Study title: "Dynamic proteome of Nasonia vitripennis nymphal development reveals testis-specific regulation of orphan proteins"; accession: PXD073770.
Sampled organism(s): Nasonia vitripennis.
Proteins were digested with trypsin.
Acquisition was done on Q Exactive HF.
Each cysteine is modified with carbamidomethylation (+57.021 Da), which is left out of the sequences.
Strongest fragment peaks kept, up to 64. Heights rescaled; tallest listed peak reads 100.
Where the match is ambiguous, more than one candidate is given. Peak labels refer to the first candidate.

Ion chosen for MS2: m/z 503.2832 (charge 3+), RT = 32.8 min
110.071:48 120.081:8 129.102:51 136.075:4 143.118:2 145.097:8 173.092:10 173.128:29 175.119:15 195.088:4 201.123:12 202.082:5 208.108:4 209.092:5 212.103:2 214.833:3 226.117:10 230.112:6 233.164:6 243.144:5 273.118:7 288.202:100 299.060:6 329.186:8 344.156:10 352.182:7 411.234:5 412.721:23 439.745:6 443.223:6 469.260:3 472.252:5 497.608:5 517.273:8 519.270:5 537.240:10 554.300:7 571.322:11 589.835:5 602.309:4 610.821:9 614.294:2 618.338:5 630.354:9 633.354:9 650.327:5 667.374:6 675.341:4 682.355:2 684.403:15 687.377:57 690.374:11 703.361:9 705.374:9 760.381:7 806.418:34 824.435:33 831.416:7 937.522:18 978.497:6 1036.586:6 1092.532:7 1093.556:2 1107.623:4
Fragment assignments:
175.12  y1
288.20  y2
517.27  y4
630.35  y5
687.38  y6
824.44  y7
412.72  y7++
937.52  y8
469.26  y8++
1036.59  y9
1107.62  y10
589.84  y11++
633.35  y12++
690.37  y13++
243.14  b2
472.25  b5
571.32  b6
684.40  b7
411.23  b8++
439.75  b9++
610.82  b12++
806.42  y7-H2O
226.12  b2-NH3
602.31  b12-NH3++
497.61  parent-NH3+++
195.09  int(HG)
202.08  int(NS)
212.10  int(SAA-H2O)
230.11  int(SAA)
273.12  int(NSA)
344.16  int(NSAA)
110.07  Imm-H
Ranked matches:
* KNSAAVLHGINDLR 99%
Explained intensity: 65%; Bonds covered: 12 of 13; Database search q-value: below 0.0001; Protein match: Sorbitol dehydrogenase (A0A7M7Q3E8); Protein positions: 4-17